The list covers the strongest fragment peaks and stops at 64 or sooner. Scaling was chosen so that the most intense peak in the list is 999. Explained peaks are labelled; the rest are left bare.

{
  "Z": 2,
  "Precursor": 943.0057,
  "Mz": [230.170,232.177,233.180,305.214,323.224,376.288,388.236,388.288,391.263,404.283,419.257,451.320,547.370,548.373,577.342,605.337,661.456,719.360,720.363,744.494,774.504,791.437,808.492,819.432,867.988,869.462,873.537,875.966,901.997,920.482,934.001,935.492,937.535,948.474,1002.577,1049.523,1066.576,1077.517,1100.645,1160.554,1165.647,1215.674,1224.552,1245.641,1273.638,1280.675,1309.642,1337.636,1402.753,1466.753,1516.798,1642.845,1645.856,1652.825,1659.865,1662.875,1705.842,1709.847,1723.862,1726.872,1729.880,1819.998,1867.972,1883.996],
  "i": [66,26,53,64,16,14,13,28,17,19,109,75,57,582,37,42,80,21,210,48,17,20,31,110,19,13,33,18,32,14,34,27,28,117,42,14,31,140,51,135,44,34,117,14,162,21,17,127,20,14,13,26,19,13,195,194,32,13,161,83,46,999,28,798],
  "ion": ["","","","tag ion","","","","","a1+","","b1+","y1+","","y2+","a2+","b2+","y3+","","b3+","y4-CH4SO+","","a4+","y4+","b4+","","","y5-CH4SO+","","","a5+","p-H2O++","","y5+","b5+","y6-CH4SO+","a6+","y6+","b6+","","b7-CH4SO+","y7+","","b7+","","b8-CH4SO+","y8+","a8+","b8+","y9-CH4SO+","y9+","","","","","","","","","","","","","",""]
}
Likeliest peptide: [+304.2071]-NWDVEEM[+15.9949]LPK[+304.2071], probability 99%
Modified residues: a TMTpro tag on the N-terminus, oxidation on M7 and a TMTpro tag on K10; Chemical formula: C72[13C]14H135N15[15N]4O25S; Monoisotopic mass: 1883.9948 Da; Explained intensity: 45%; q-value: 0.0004; Protein match: Alpha-sarcoglycan isoform X1 (SGCA, A0A9F2NVR6); Organism: Python bivittatus

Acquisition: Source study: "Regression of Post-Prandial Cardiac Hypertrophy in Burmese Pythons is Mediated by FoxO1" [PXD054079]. Sample: Python bivittatus. The sample: material: heart ventricle tissue; mixed: pooled feeding timepoints (TMT multiplex). Digestion enzyme: trypsin. These spectra were measured on Q Exactive HF-X. Where isotope peaks gave a fragment's charge, it was converted to its singly charged m/z.